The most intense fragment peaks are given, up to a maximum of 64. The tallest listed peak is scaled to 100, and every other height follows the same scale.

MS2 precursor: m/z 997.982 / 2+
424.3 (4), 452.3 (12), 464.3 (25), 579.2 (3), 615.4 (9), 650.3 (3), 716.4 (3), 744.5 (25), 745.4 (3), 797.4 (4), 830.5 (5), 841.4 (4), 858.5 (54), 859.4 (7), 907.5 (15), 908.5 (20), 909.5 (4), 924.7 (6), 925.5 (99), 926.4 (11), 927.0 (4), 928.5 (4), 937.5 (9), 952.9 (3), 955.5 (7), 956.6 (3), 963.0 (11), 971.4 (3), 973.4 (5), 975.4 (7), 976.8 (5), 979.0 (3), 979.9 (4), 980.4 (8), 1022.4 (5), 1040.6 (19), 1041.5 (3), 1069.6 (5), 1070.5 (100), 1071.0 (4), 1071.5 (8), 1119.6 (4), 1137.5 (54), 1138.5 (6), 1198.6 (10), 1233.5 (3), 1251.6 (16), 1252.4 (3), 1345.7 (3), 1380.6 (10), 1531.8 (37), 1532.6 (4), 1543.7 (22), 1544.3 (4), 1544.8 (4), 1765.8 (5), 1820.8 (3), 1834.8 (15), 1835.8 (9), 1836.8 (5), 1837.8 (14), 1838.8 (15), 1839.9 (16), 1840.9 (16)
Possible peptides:
  (tmtpro)-FYENPDQFADAFAR	0.99
Formula: C86[13C]7H128N20[15N]2O27
Calculated monoisotopic mass: 1993.9495 Da
Bonds covered: 11 of 13
Protein: Catalase-peroxidase (katG, A0A291Q0V3)
Labelled peaks: 424.3 (a1), 452.3 (b1), 464.3 (y4), 579.2 (y5), 615.4 (b2), 650.3 (y6), 716.4 (a3), 744.5 (b3), 745.4 (b3 isotope), 797.4 (y7), 830.5 (a4), 841.4 (b4-NH3), 858.5 (b4), 859.4 (b4 isotope), 907.5 (y8-H2O), 908.5 (y8-NH3), 909.5 (y8-NH3 isotope), 925.5 (y8), 926.4 (y8 isotope), 937.5 (b5-H2O), 955.5 (b5), 956.6 (b5 isotope), 1040.6 (y9), 1041.5 (y9 isotope), 1070.5 (b6), 1119.6 (y10-H2O), 1137.5 (y10), 1138.5 (y10 isotope), 1198.6 (b7), 1233.5 (y11-H2O), 1251.6 (y11), 1252.4 (y11 isotope), 1345.7 (b8), 1380.6 (y12), 1531.8 (b10), 1532.6 (b10 isotope), 1543.7 (y13), 1820.8 (b13)

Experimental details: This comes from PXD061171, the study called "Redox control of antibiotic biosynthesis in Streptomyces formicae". The sample is from Streptomyces formicae. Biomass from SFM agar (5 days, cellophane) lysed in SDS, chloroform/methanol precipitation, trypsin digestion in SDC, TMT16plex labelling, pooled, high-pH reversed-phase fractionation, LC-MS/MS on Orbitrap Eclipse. Conditions of this sample: material: whole-cell biomass; medium: SFM agar; time: 5 days growth. Digestion was done with trypsin. MS/MS on Orbitrap Eclipse, fragmentation by CID. Low-resolution MS/MS; allow 0.5 m/z on fragment masses.